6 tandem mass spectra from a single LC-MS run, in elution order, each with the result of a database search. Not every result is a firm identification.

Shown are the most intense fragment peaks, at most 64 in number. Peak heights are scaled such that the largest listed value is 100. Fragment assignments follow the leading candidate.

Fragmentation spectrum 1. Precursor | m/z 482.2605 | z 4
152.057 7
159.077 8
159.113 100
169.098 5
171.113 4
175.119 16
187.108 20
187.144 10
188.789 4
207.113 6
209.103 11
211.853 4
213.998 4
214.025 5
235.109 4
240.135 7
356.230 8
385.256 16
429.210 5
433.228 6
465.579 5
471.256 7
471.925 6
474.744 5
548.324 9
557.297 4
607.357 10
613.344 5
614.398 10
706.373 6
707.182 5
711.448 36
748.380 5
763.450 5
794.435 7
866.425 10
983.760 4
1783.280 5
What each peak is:
175.119	y1 +R
385.256	y3 +PI
614.398	y5 +TK
711.448	y6 +P
356.230	y6 2+
706.373	y12 2+
471.256	y12 3+
187.108	b2 +SV
169.098	b2-H2O
240.135	b3-H2O
159.113	a2
159.077	internal AS
171.113	internal VA
209.103	internal AH
First choice: SVASVAHAQSNYPTKPIR, very likely
Chemical formula: C84H136N26O26
Protein's organism: Cupriavidus metallidurans
Residues the ladder does not order: S1-V2, A3-A6, H7-Y12, T14-K15, P16-I17

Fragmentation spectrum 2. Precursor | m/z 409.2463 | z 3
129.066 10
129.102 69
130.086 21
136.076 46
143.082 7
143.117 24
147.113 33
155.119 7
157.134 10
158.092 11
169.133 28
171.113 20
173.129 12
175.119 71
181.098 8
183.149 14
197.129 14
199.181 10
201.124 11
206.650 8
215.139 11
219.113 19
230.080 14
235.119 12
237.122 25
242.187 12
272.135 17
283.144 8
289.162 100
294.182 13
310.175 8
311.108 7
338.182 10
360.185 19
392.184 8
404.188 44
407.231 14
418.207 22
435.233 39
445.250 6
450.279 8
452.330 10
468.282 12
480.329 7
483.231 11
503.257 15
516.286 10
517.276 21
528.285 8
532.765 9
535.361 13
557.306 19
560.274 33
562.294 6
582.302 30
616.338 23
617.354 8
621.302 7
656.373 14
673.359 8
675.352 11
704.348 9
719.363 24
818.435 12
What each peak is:
175.119	y1 +R
289.162	y2 +N
404.188	y3 +N[Deamidated]
503.257	y4 +V
560.274	y5 +G
673.359	y6 +L
242.187	b2 +LK
158.092	y1-NH3
272.135	y2-NH3
535.361	b5-H2O
First choice: LKTPLLGVN[Deamidated]NR, near certain
Chemical formula: C54H96N16O16
Protein's organism: Cupriavidus metallidurans
Residues the ladder does not order: L1-K2, T3-L5

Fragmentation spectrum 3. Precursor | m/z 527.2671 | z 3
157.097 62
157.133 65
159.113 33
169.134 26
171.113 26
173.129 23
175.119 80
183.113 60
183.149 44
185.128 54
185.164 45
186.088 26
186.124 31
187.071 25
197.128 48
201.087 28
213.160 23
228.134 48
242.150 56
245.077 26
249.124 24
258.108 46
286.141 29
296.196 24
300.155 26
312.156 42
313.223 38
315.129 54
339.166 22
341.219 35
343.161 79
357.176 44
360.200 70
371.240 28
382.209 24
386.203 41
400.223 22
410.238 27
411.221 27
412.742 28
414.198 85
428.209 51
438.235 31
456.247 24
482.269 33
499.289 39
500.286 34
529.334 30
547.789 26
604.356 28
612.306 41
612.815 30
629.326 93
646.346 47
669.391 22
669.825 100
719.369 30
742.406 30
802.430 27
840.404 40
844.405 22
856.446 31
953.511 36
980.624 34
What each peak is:
175.119	y1 +R
360.200	y6 2+
547.789	y9 2+ +LFD
612.306	y10 2+ +E
669.825	y11 2+ +N[Deamidated]
242.150	b3 +AAV
357.176	b4 +N[Deamidated]
339.166	b4-H2O
First choice: AAVN[Deamidated]ELFDYGRPAR, very likely
Chemical formula: C70H106N20O22
Protein's organism: Cupriavidus metallidurans
Residues the ladder does not order: A1-V3, L6-D8, Y9-A13

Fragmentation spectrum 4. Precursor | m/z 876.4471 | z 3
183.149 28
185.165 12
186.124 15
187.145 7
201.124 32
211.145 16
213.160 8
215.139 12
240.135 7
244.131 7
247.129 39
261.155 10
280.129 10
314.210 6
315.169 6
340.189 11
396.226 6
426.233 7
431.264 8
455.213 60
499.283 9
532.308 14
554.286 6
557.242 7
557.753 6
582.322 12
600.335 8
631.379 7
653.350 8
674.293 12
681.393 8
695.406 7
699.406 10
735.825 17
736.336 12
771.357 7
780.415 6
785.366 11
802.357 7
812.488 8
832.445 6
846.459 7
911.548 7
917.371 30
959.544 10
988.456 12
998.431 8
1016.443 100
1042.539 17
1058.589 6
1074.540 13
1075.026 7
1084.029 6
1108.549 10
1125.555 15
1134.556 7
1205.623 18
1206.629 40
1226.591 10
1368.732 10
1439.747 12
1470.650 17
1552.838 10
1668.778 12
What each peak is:
247.129	y2 +VE
532.308	y5 +ATI
846.459	y7 +EK[Carbamidomethyl]
959.544	y8 +I
1058.589	y9 +V
674.293	b7
802.357	b8 +Q
917.371	b9 +D
1016.443	b10 +V
557.242	b11 2+ +P
1226.591	b12 +L
1470.650	b14 +ED
735.825	b14 2+
785.366	b15 2+ +V
1668.778	b16 +V
1084.029	b20 2+
1134.556	b21 2+ +T
699.406	y6-H2O
998.431	b10-H2O
1075.026	b20-H2O 2+
1125.555	b21-H2O 2+
183.149	internal PL-CO
185.165	internal VI-CO
187.145	internal TI-CO
211.145	internal PL
213.160	internal VI
215.139	internal TI
314.210	internal TIV
315.169	internal EK[Carbamidomethyl]
340.189	internal PLE
455.213	internal PLED
554.286	internal PLEDV
653.350	internal PLEDVV
First choice: TGSSGFHQDVPLEDVVIEK[Carbamidomethyl]ATIVE, likely

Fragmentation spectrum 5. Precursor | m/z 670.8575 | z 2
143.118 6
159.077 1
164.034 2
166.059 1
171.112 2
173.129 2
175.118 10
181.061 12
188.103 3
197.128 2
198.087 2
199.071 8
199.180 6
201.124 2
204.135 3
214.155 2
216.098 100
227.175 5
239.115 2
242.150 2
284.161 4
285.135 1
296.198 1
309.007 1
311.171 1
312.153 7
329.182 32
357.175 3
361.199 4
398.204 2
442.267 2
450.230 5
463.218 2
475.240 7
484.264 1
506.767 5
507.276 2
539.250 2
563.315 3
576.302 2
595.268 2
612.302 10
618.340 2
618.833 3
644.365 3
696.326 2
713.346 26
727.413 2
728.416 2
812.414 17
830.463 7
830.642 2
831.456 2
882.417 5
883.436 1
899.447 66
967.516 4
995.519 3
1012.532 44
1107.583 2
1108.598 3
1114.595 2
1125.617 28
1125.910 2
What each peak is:
175.118	y1 +R
361.199	y2 +W
475.240	y3 +N
612.302	y4 +H
713.346	y5 +T
357.175	y5 2+
812.414	y6 +V
899.447	y7 +S
450.230	y7 2+
1012.532	y8 +L
506.767	y8 2+
1125.617	y9 +L
563.315	y9 2+
216.098	b2 +SQ
329.182	b3 +L
442.267	b4 +L
595.268	y4-NH3
696.326	y5-NH3
398.204	y6-NH3 2+
882.417	y7-NH3
1108.598	y9-NH3
618.340	y10-H2O 2+
618.833	y10-NH3 2+
198.087	b2-H2O
199.071	b2-NH3
311.171	b3-H2O
312.153	b3-NH3
188.103	a2
173.129	internal LS-CO
199.180	internal LL-CO
201.124	internal LS
214.155	internal QL-CO
227.175	internal LL
239.115	internal TH
242.150	internal QL
First choice: SQLLSVTHNWR, near certain
Chemical formula: C59H93N19O17
Protein's organism: Cupriavidus metallidurans
Residues the ladder does not order: S1-Q2

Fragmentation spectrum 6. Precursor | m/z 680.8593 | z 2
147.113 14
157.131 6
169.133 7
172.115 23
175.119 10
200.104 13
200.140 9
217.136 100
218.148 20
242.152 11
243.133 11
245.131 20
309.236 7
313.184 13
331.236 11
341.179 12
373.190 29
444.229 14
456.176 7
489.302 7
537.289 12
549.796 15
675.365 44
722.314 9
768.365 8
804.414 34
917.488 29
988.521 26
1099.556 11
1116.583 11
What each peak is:
147.113	y1 +K
218.148	y2 +A
331.236	y3 +I
489.302	y5 +SA
675.365	y7 +GE
804.414	y8 +E
917.488	y9 +L
988.521	y10 +A
1116.583	y11 +Q
245.131	b2 +MI
373.190	b3 +Q
444.229	b4 +A
200.140	y2-H2O
1099.556	y11-NH3
549.796	y11-H2O 2+
217.136	a2
200.104	internal QA
243.133	internal LE
313.184	internal IQA
First choice: MIQALEGESAIAK, near certain
Chemical formula: C58H101N15O20S
Protein's organism: Cupriavidus metallidurans
Residues the ladder does not order: M1-I2, G7-E8, S9-A10

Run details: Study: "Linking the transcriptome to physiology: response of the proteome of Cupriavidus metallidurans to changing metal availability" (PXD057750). The biological source of the sample is Cupriavidus metallidurans CH34. Sample details: medium: Tris-buffered mineral salt medium with sodium gluconate. The protease used was trypsin. MS2 spectra: HCD, acquired on Orbitrap Exploris 480.